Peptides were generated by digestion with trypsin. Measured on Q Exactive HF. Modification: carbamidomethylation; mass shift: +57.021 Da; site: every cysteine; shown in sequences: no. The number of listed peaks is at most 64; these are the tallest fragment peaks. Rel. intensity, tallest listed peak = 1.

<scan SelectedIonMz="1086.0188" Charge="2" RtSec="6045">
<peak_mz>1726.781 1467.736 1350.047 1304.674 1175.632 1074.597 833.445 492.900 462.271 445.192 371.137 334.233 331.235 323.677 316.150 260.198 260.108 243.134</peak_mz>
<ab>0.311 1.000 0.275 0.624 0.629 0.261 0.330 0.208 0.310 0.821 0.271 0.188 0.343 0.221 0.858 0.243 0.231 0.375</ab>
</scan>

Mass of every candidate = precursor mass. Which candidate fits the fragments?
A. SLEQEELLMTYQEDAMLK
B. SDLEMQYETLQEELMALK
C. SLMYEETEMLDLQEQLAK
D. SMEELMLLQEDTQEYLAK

Candidate B.

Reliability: near certain, 99%
Fragment assignments:
243.13: internal-LE
260.11: internal-MQ
260.20: y2
316.15: b3
331.24: y3
445.19: b4
462.27: y4
833.45: y7
1074.60: y9
1175.63: y10
1304.67: y11
1467.74: y12